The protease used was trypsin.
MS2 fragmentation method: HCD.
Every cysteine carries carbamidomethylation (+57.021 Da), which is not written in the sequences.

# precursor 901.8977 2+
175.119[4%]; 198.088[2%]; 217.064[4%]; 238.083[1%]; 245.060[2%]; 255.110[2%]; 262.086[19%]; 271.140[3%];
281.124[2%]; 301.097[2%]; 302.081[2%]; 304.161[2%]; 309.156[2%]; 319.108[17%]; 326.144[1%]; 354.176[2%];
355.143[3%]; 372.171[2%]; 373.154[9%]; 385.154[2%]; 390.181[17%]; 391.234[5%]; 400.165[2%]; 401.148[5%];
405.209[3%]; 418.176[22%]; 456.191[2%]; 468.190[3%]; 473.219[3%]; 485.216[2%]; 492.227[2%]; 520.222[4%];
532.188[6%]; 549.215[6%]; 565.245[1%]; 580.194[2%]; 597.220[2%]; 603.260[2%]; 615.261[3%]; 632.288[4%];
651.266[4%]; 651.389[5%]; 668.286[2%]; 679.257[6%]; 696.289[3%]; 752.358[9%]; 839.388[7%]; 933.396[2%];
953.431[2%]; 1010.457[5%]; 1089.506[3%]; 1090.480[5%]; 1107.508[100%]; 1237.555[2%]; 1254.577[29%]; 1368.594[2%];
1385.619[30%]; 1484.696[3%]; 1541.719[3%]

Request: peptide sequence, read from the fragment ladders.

Precursor record: m/z 901.8977 | charge 2+ | neutral mass 1801.781 Da.

y series, read from the C-terminus, starting from water plus a proton (19.018):
y1 175.119: +156.101 = R
y2 304.161: +129.042 = E
y3 405.209: +101.048 = T
y ion 752.358: +347.149 = an unread stretch
y ion 839.388: +87.030 = S
y ion 953.431: +114.043 = N
y ion 1010.457: +57.026 = G
y ion 1107.508: +97.051 = P
y ion 1254.577: +147.069 = F
y ion 1385.619: +131.042 = M
y ion 1484.696: +99.077 = V
y ion 1541.719: +57.023 = G
From the last y ion to the intact peptide (MH+): 261.07 = a gap, perhaps C(+57.02) + T, or M(+15.99) + N

b series | from N-terminus | start H+ (1.007):
b2 262.086: +261.079 = a gap, perhaps C(+57.02) + T, or M(+15.99) + N
b3 319.108: +57.022 = G
b4 418.176: +99.068 = V
b5 549.215: +131.039 = M
b6 696.289: +147.074 = F

Putting the steps together: [gap 261.079]GVMFPGNS[gap 347.149]TER. This is not a full sequence.

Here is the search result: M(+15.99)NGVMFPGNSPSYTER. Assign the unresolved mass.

M(+15.99)N accounts for the 261.079 gap (calc. 261.078).
PSY accounts for the 347.149 gap (calc. 347.148).
Calculated mass 1801.776 Da; observed 1801.781 Da.

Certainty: confident
Assigned peaks:
175.119 y1
198.088 b2-CH4SO
245.060 b2-NH3
255.110 b3-CH4SO
262.086 b2
271.140 internal-NGV
301.097 b3-H2O
302.081 b3-NH3
304.161 y2
319.108 b3
354.176 b4-CH4SO
390.181 a4
400.165 b4-H2O
401.148 b4-NH3
405.209 y3
418.176 b4
485.216 b5-CH4SO
532.188 b5-NH3
549.215 b5
632.288 b6-CH4SO
668.286 a6
679.257 b6-NH3
696.289 b6
752.358 y6
839.388 y7
953.431 y8
1010.457 y9
1089.506 y10-H2O
1090.480 y10-NH3
1107.508 y10
1237.555 y11-NH3
1254.577 y11
1368.594 y12-NH3
1385.619 y12
1484.696 y13
1541.719 y14